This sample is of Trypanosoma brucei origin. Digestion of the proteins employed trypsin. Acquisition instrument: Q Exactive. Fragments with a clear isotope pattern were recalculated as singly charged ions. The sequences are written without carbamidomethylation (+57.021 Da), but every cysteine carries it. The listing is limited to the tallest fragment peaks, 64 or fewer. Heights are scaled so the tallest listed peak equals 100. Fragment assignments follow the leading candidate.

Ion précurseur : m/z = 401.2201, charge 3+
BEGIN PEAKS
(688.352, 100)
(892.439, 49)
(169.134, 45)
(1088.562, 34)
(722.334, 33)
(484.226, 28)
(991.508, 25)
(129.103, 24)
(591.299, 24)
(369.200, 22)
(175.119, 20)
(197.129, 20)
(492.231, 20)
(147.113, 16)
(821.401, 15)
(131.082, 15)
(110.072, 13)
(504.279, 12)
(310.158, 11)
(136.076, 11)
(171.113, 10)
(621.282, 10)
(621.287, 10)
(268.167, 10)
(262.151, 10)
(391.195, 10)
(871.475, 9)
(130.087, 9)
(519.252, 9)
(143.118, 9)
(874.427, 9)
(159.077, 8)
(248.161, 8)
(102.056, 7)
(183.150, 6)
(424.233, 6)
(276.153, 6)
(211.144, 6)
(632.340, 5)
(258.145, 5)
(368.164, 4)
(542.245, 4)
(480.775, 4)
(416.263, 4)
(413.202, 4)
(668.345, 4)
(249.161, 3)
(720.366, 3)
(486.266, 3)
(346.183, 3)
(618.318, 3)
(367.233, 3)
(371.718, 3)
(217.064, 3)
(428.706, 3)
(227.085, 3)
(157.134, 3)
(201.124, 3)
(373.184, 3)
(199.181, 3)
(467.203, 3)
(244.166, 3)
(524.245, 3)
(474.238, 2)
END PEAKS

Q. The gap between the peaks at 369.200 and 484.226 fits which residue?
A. The two peaks differ by 115.026; this matches aspartate (D), residue mass 115.027.

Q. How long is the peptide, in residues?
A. Peptide length = 11 residues.

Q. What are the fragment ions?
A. 175.119 is y1+ | 369.200 is y3+ | 484.226 is y4+ | 621.287 is y5+ | 722.334 is y6+ | 821.401 is y7+ | 892.439 is y8+ | 991.508 is y9+ | 1088.562 is y10+ | 211.144 is b2+ | 467.203 is y4-NH3+ | 874.427 is y8-H2O+ | 183.150 is a2+ | 268.167 is int PVA | 367.233 is int PVAV | 110.072 is imm H

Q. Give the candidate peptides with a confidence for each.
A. IPVAVTHDGHR
Certainty: high, 99%
Next best: nothing close